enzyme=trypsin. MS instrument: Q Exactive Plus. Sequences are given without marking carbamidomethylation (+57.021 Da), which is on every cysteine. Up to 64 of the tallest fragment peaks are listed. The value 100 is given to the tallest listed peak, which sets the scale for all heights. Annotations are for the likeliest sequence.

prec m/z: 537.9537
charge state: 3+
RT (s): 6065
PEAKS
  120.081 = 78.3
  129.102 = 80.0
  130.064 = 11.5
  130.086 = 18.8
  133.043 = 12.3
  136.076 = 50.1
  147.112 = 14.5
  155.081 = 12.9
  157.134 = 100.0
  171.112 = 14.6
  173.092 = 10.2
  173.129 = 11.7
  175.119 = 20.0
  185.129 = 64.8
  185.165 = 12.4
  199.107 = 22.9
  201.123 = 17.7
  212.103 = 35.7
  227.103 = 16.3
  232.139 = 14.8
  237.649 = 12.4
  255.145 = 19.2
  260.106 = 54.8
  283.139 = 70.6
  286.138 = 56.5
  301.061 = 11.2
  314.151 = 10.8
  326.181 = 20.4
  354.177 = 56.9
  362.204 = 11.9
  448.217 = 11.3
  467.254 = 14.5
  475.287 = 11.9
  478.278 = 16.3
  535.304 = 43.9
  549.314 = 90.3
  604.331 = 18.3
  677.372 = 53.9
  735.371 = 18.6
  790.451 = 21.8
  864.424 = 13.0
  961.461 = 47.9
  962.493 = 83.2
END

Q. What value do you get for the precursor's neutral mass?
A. First m/z − 1.00728, then × 3: 1610.839 Da.

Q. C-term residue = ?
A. Lysine (K).

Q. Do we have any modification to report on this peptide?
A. None.

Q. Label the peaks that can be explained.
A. 147.112 -> y1, 362.204 -> y3, 475.287 -> y4, 604.331 -> y5, 735.371 -> y6, 961.461 -> y8, 185.129 -> b2, 129.102 -> y1-H2O, 130.086 -> y1-NH3, 173.092 -> y3-NH3(2+), 157.134 -> a2, 212.103 -> int. PGG, 283.139 -> int. PGGA, 354.177 -> int. PGGAA

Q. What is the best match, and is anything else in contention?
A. AILPGGAAPEMELSQK (high)

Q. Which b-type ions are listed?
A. b2.

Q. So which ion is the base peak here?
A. m/z 157.134 is labelled a2, which refers to the first 2 residues (AI), charge 1+, minus CO.

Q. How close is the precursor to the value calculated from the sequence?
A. Compared with the calculated m/z (537.9519), the error amounts to +3.4 ppm.